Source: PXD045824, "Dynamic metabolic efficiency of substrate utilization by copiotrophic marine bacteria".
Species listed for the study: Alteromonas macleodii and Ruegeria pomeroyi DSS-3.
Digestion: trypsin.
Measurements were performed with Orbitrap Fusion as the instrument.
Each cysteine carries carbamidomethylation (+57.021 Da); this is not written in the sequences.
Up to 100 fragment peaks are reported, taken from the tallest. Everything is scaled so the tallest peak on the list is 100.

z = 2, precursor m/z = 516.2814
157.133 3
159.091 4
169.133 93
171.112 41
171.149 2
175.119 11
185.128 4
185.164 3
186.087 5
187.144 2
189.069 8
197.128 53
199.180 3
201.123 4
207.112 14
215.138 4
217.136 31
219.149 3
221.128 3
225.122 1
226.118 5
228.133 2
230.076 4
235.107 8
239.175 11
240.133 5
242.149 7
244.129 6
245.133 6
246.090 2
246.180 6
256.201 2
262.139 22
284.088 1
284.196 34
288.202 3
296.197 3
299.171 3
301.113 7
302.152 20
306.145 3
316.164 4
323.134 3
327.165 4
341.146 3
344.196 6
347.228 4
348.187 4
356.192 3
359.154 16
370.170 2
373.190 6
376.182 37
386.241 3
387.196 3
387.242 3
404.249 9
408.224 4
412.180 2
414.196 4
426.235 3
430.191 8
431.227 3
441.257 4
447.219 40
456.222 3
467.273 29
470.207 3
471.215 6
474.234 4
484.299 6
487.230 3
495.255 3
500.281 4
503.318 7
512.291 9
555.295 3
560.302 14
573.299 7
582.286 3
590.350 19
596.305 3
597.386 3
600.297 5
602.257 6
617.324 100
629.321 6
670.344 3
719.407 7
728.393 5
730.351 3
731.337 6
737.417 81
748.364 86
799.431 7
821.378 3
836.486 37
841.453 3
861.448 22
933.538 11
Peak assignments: 617.32 y6, 748.36 y7, 171.11 b2, 447.22 y4, 376.18 y3, 284.20 b3, 861.45 y8, 262.14 y2, 302.15 int. IMG, 359.15 y3-NH3, 560.30 y5, 430.19 y4-NH3, 301.11 int. AND, 242.15 int. GLA, 731.34 y7-NH3, 244.13 y2-H2O, 373.19 int. MGLA, 600.30 y6-NH3, 414.20 int. LAND, 356.19 int. GLAN, 431.23 y8^2+, 299.17 int. LAN, 730.35 y7-H2O, 256.20 a3
Leading candidate: GLIMGLANDK
Confidence: high
Other possibilities: none close
Chemical formula: C44H78N12O14S
Theoretical neutral mass: 1030.5481 Da
Mass error: +0.1 ppm
Cleavages seen: 7 of 9
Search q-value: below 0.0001
Source protein: Enoyl-[acyl-carrier-protein] reductase [NADH] (fabI-2, Q5LRI6)
Residues: 11-20
Order not fixed by the main ion series: G1-L2, D9-K10
Likely interfering peptide: VPVFSVGTVK, 2+, precursor 516.81. Ions: 197.13 b2, 246.18 y2, 296.20 b3, 347.23 y3, 404.25 y4, 503.32 y5, 590.35 y6, 737.42 y7, 836.49 y8, 933.54 y9